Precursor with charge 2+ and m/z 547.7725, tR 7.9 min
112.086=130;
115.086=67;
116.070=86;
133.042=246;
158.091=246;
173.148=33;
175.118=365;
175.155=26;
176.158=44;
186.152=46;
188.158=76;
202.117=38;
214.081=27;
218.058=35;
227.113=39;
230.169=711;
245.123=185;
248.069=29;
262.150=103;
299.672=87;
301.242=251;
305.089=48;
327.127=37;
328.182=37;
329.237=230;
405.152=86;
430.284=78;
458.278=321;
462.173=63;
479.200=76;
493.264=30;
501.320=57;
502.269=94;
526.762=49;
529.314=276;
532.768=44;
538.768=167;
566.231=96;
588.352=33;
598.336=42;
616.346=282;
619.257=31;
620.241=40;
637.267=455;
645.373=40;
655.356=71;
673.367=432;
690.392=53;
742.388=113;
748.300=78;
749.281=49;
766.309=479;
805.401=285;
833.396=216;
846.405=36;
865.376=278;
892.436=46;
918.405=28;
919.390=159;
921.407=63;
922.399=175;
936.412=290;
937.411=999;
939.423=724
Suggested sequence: [TMT6plex]-VEASGC[Carbamidomethyl]SR (99%)
Modified residues: a TMT 6/10/11-plex tag on the N-terminus and carbamidomethylation on C6 | Elemental formula: C40[13C]4H76N13[15N]O16S | Calculated monoisotopic mass: 1093.5389 Da | Precursor mass error: -7.7 ppm | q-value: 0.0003 | Precursor neutral mass: 1093.530 Da | Residues whose order the peaks leave open: none
Fragment annotation:
112.086=130 <immonium R-NH3>;
115.086=67 <none>;
116.070=86 <none>;
133.042=246 <immonium C(cam)>;
158.091=246 <y1-NH3>;
173.148=33 <none>;
175.118=365 <y1>;
175.155=26 <none>;
176.158=44 <none>;
186.152=46 <none>;
188.158=76 <none>;
202.117=38 <none>;
214.081=27 <none>;
218.058=35 <internal GC[Carbamidomethyl]>;
227.113=39 <none>;
230.169=711 <whole tag>;
245.123=185 <y2-NH3>;
248.069=29 <internal C[Carbamidomethyl]S>;
262.150=103 <y2>;
299.672=87 <none>;
301.242=251 <a1>;
305.089=48 <internal SGC[Carbamidomethyl]>;
327.127=37 <none>;
328.182=37 <none>;
329.237=230 <b1>;
405.152=86 <y3-NH3>;
430.284=78 <a2>;
458.278=321 <b2>;
462.173=63 <y4-NH3>;
479.200=76 <y4>;
493.264=30 <none>;
501.320=57 <a3>;
502.269=94 <none>;
526.762=49 <none>;
529.314=276 <b3>;
532.768=44 <none>;
538.768=167 <p-H2O^2>;
566.231=96 <y5>;
588.352=33 <a4>;
598.336=42 <b4-H2O>;
616.346=282 <b4>;
619.257=31 <y6-H2O>;
620.241=40 <y6-NH3>;
637.267=455 <y6>;
645.373=40 <a5>;
655.356=71 <b5-H2O>;
673.367=432 <b5>;
690.392=53 <none>;
742.388=113 <none>;
748.300=78 <y7-H2O>;
749.281=49 <y7-NH3>;
766.309=479 <y7>;
805.401=285 <a6>;
833.396=216 <b6>;
846.405=36 <none>;
865.376=278 <none>;
892.436=46 <none>;
918.405=28 <none>;
919.390=159 <none>;
921.407=63 <none>;
922.399=175 <none>;
936.412=290 <none>;
937.411=999 <none>;
939.423=724 <none>

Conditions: For digestion, trypsin was used. The method of fragmentation was HCD.